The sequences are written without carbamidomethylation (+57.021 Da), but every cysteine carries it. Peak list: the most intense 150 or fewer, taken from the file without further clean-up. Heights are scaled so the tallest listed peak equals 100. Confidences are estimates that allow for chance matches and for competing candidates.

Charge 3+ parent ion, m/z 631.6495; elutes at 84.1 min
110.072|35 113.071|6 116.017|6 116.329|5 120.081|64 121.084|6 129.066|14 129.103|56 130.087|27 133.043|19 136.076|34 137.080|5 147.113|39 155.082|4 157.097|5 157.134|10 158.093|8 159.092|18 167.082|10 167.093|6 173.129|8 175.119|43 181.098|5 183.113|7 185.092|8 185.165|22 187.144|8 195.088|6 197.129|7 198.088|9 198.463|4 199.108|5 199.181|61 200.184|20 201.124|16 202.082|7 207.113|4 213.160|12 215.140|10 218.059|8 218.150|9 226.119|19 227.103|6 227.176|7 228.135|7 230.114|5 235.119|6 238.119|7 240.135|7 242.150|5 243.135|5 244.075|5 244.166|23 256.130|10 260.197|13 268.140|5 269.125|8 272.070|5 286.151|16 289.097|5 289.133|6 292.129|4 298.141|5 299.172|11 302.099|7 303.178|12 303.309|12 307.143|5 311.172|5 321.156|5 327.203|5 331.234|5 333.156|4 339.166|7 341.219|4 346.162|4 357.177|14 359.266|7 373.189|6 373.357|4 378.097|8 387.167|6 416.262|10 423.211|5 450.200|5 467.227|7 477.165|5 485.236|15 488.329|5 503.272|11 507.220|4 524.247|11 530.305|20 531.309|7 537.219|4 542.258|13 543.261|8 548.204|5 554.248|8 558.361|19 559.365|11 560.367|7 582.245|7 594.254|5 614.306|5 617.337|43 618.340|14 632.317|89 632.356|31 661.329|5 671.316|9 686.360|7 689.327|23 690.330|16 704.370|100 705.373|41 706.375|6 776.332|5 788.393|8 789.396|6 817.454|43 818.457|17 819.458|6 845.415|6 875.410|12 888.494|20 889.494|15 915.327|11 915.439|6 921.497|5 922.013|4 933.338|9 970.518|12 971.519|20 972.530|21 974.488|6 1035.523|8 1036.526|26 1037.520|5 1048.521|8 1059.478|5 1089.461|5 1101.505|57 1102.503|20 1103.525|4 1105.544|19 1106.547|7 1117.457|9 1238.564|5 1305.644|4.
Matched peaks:
mz,ion
120.081,imm(F)
121.084,imm(F) 13C
133.043,imm(C(cam))
157.097,a2
158.093,y1-NH3
167.082,b2-H2O
175.119,y1
185.092,b2
228.135,a3
238.119,b3-H2O
256.130,b3
286.151,y2-NH3
289.097,GCA internal
303.178,y2
333.156,QGF internal
339.166,b4-H2O
357.177,b4
416.262,y3
467.227,b5-H2O
485.236,b5
524.247,b6-H2O
530.305,y4
531.309,y4 13C
542.258,b6
543.261,b6 13C
617.337,y5
618.340,y5 13C
661.329,a7
671.316,b7-H2O
686.360,y6-H2O
689.327,b7
690.330,b7 13C
704.370,y6
705.373,y6 13C
706.375,y6 13C2
788.393,b8
789.396,b8 13C
817.454,y7
818.457,y7 13C
819.458,y7 13C2
845.415,b9
888.494,y8
889.494,y8 13C
1048.521,y9
1105.544,y10
1106.547,y10 13C
Candidates: {"PSATQGFVGCALSSNIQR": "high"}
Elemental formula: C79H129N25O27S
Intensity explained: 38%
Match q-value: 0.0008
Observed mass: 1891.927 Da
Cleavage: one end was not made by the enzyme

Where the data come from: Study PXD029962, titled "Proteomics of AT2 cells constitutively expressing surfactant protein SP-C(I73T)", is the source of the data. Sample: Mus musculus. Sample details: strain: C57BL/6J; material: isolated lung alveolar type 2 cells; genotype: Sftpc I73T knock-in (I73T/CreERT). The protease here was trypsin. For these measurements the instrument was Q Exactive HF and fragmentation was done by HCD.